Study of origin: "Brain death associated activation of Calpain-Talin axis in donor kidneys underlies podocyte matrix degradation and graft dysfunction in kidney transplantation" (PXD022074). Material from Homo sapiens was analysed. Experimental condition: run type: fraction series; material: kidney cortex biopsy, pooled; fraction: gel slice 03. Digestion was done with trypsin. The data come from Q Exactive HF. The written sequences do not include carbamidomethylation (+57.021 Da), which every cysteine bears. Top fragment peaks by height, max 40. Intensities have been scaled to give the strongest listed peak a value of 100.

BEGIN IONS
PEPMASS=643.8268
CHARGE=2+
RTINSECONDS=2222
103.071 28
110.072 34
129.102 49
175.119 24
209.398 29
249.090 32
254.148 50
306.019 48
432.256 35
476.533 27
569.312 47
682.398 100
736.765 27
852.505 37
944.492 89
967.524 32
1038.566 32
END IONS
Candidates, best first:
- M[Oxidation]TADGILHTVGR 90%
Modifications: oxidation on M1 | Theoretical neutral mass: 1285.6449 Da | Precursor mass error: -4.5 ppm | Share of listed intensity explained: 52% | Backbone bonds with an ion: 7 of 11 | Protein: Solute carrier family 22 member 11 (SLC22A11, Q9NSA0) | Protein positions: 462-473 | Neutral mass: 1285.639 Da | Order not shown by the fragments: M1-T2, G5-I6, T9-G11
Matched peaks: 682.398: y6, 569.312: y5, 852.505: y8, 432.256: y4, 110.072: immonium H, 967.524: y9, 1038.566: y10, 249.090: b2, 175.119: y1